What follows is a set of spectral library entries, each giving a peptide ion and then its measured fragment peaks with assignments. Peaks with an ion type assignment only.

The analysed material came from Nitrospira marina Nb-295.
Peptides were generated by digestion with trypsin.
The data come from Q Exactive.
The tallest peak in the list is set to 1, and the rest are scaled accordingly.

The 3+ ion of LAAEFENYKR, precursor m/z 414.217
(985.48,0.25) y7
(967.46,0.09) y7-H2O
(856.43,1.00) y6
(839.41,0.13) y6-NH3
(709.36,0.70) y5
(692.34,0.11) y5-NH3
(691.35,0.04) y5-H2O
(580.32,0.55) y4
(563.30,0.15) y4-NH3
(529.26,0.09) y8++ isotope
(528.76,0.09) y8++
(493.24,0.03) y7++
(484.23,0.16) y7-H2O++
(466.28,0.24) y3
(428.72,0.21) y6++
(391.16,0.03) int. FEN
(303.21,0.12) y2
(286.18,0.03) y2-NH3
(277.12,0.12) int. EF
(272.12,0.14) int. AAE
(259.11,0.08) int. EF-H2O
(249.12,0.31) int. EF-CO
(201.09,0.41) int. AE
(185.13,0.33) b2
(175.12,0.72) y1
(173.09,0.44) int. AE-CO
(158.09,0.10) y1-NH3
(157.13,0.63) a2
Estimated probability: 0.99

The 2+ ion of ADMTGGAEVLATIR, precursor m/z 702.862
(1087.62,0.67) y11
(986.56,1.00) y10
(929.55,0.42) y9
(872.51,0.39) y8
(801.48,0.18) y7
(672.44,0.36) y6
(573.37,0.35) y5
(460.29,0.17) y4
(233.10,0.15) int. MT
(205.10,0.10) int. MT-CO
(187.07,0.13) b2
(185.13,0.08) int. LA
(175.12,0.38) y1
Estimated probability: 0.99

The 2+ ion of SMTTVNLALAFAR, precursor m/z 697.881
(1176.68,0.34) y11
(1075.63,0.31) y10
(974.58,0.43) y9
(875.51,1.00) y8
(858.49,0.04) y8-NH3
(761.47,0.24) y7
(648.38,0.61) y6
(645.36,0.10) y12-H2O++
(577.35,0.29) y5
(464.26,0.19) y4
(403.17,0.24) b4-H2O
(393.22,0.14) y3
(376.19,0.05) y3-NH3
(320.13,0.13) b3
(302.12,0.13) b3-H2O
(246.16,0.05) y2
(228.13,0.03) int. NL
(219.08,0.39) b2
(214.12,0.03) int. VN
(203.10,0.06) int. TT
(201.12,0.05) int. TV
(191.09,0.44) a2
(185.13,0.09) int. LA
(185.09,0.21) int. TT-H2O
(183.11,0.03) int. TV-H2O
(175.12,0.17) y1
(173.13,0.05) int. TV-CO
(157.13,0.17) int. LA-CO
Estimated probability: 0.99

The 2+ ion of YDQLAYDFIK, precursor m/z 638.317
(1112.56,0.32) y9
(997.53,0.13) y8
(980.52,0.28) y8-NH3
(869.48,0.51) y7
(756.39,1.00) y6
(685.36,0.51) y5
(574.25,0.15) b5-NH3
(573.27,0.14) b5-H2O
(522.29,0.32) y4
(520.24,0.04) b4
(497.20,0.23) int. AYDF
(490.27,0.06) y8-H2O++
(463.22,0.14) int. LAYD
(428.21,0.06) int. DQLA
(426.17,0.24) int. YDF
(407.27,0.32) y3
(407.16,0.64) b3
(390.13,0.06) b3-NH3
(379.16,0.05) a3
(376.19,0.05) int. DFI
(357.18,0.19) int. DQL
(350.14,0.69) int. AYD
(313.19,0.10) int. QLA
(279.10,0.72) b2
(263.10,0.06) int. DF
(260.20,0.25) y2
(251.10,0.53) a2
(244.09,0.35) int. DQ
(242.15,0.11) int. QL
(235.11,0.20) int. AY
(214.16,0.14) int. QL-CO
(207.11,0.22) int. AY-CO
(185.13,0.06) int. LA
(157.13,0.04) int. LA-CO
Estimated probability: 0.99

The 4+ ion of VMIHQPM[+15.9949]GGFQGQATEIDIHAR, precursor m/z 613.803
(1210.62,0.18) y11
(1114.52,0.07) b10
(1025.54,0.61) y9
(967.45,0.28) b9
(954.50,0.69) y8
(853.45,0.78) y7
(835.45,0.07) y7-H2O
(724.41,0.75) y6
(611.33,1.00) y5
(609.32,0.56) b5
(568.79,0.06) y10-NH3++
(513.28,0.05) y9++
(510.25,0.16) int. MIHQ
(496.30,0.77) y4
(481.26,0.17) b4
(479.27,0.05) y4-NH3
(453.26,0.06) a4
(383.22,0.57) y3
(379.21,0.30) int. IHQ
(362.71,0.07) y6++
(276.14,0.14) int. FQ
(266.12,0.25) int. HQ
(251.15,0.30) int. IH
(246.16,0.35) y2
(231.12,0.31) b2
(231.10,0.19) int. TE
(213.09,0.07) int. TE-H2O
(203.12,0.73) a2
(203.10,0.09) int. TE-CO
(186.09,0.34) int. QG
(175.12,0.34) y1
Estimated probability: 0.99

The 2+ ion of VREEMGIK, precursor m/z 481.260
(815.41,0.35) b7
(787.41,0.72) a7
(706.34,0.05) y6
(702.33,1.00) b6
(685.30,0.02) b6-NH3
(674.33,0.16) a6
(645.30,0.09) b5
(617.31,0.03) a5
(514.26,0.23) b4
(497.24,0.03) b4-NH3
(486.27,0.08) a4
(448.26,0.07) y4
(385.22,0.02) b3
(317.22,0.07) y3
(260.20,0.08) y2
(256.18,0.03) b2
(239.15,0.12) b2-NH3
(171.11,0.01) int. GI
Estimated probability: 0.98